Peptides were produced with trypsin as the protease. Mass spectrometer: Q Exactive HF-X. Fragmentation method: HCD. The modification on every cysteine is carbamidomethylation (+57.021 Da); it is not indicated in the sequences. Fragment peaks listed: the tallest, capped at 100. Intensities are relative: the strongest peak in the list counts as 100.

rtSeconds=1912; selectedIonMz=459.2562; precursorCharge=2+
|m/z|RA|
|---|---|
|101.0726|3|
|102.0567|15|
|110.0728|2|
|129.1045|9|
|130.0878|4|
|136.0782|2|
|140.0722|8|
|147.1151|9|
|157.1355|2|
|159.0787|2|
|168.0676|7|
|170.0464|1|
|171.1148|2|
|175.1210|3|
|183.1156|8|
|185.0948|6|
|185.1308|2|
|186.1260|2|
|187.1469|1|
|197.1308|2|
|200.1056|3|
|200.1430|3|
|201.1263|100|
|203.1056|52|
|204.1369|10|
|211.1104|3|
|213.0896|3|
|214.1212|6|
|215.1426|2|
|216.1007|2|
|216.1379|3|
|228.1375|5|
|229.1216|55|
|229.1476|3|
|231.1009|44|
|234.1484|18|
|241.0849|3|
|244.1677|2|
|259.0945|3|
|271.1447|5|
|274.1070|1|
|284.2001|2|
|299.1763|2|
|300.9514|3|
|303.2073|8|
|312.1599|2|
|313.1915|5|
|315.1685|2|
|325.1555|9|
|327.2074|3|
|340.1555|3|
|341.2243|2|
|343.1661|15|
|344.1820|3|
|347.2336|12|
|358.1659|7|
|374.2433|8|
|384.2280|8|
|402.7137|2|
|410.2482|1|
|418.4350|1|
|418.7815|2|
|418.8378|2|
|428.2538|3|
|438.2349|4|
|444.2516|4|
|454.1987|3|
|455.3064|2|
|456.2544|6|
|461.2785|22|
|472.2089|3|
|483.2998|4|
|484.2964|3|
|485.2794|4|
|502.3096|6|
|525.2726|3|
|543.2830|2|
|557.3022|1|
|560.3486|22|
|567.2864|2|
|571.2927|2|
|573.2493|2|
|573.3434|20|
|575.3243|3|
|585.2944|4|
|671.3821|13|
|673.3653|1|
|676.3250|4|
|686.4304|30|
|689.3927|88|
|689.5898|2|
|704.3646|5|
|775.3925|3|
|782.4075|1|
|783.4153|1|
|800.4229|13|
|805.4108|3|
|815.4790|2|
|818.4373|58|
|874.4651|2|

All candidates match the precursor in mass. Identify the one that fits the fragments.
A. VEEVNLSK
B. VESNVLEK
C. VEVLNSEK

The answer is VEEVNLSK, option A.

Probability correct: 99%
Interpreted peaks:
102.0567  Imm-E
129.1045  y1-H2O
130.0878  y1-NH3
147.1151  y1
186.1260  int VN-CO
200.1430  int NL-CO
201.1263  a2
211.1104  b2-H2O
214.1212  int VN
216.1379  y2-H2O
228.1375  int NL
229.1216  b2
234.1484  y2
241.0849  int EE-H2O
259.0945  int EE
315.1685  int NLS
325.1555  int EVN-H2O
327.2074  int VNL
340.1555  b3-H2O
343.1661  int EVN
347.2336  y3
358.1659  b3
444.2516  y4-NH3
456.2544  int EVNL
461.2785  y4
472.2089  int EEVN
560.3486  y5
671.3821  y6-H2O
689.3927  y6
800.4229  y7-H2O
818.4373  y7
Probable second peptide in the scan: TELAQAVGK, 2+, precursor 458.76. Ions: y2 204.1369, b2 231.1009, y3 303.2073, y4 374.2433, y5 502.3096, b5 543.2830, y6 573.3434, y7 686.4304, y8 815.4790